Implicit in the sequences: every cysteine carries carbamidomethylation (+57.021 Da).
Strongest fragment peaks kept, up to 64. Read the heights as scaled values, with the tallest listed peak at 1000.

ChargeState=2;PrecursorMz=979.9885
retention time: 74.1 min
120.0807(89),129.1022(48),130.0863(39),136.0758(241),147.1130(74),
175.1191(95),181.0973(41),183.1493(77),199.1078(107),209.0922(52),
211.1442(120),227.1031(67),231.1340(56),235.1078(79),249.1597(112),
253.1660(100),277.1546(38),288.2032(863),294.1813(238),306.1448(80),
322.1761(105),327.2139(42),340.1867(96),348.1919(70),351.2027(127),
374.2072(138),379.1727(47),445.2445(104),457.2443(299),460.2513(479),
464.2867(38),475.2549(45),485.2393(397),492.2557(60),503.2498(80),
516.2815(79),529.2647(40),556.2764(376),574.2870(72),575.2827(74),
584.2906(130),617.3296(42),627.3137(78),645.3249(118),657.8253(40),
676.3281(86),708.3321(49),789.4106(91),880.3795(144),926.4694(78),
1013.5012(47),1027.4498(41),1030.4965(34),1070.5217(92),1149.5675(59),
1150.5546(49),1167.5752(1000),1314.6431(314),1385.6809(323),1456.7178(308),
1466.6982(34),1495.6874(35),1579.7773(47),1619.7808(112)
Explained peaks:
mz,ion
175.1191,y1 +R
288.2032,y2 +L
460.2513,y4 +GD
575.2827,y5 +N(+0.98)
676.3281,y6 +T
789.4106,y7 +L
926.4694,y8 +H
1013.5012,y9 +S
1070.5217,y10 +G
1167.5752,y11 +P
584.2906,y11^2
1314.6431,y12 +F
657.8253,y12^2
1385.6809,y13 +A
1456.7178,y14 +A
1619.7808,y15 +Y
227.1031,b2 +EP
340.1867,b3 +L
503.2498,b4 +Y
574.2870,b5 +A
645.3249,b6 +A
1149.5675,y11-H2O
1150.5546,y11-NH3
209.0922,b2-H2O
322.1761,b3-H2O
485.2393,b4-H2O
556.2764,b5-H2O
627.3137,b6-H2O
199.1078,a2
475.2549,a4
617.3296,a6
183.1493,int. PL-CO
211.1442,int. PL
235.1078,int. YA
249.1597,int. LY-CO
277.1546,int. LY
306.1448,int. YAA
348.1919,int. LYA
374.2072,int. PLY
379.1727,int. PGSH
445.2445,int. PLYA
492.2557,int. PGSHL
516.2815,int. PLYAA
120.0807,Imm-F
136.0758,Imm-Y
First choice: EPLYAAFPGSHLTN(+0.98)GDLR, 99%
Elemental formula: C88H131N23O28 | Calculated mass: 1957.9534 Da | Share of listed intensity explained: 83% | Source protein: SRC kinase signaling inhibitor 1 (SRCIN1, Q9C0H9) | Location: 261-278 | Observed mass: 1957.962 Da

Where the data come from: Taxonomy: Homo sapiens. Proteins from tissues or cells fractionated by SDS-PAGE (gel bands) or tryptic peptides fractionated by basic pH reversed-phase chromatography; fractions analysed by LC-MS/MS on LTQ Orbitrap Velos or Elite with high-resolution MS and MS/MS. Sample details: clinical group: histologically normal; time: fetal; material: brain; extract: basic reversed-phase peptide fractionation; method: basic reversed-phase fractionation, LTQ Orbitrap Elite; fraction: 11. Enzymatic digestion was performed using trypsin. MS2 fragmentation method: HCD.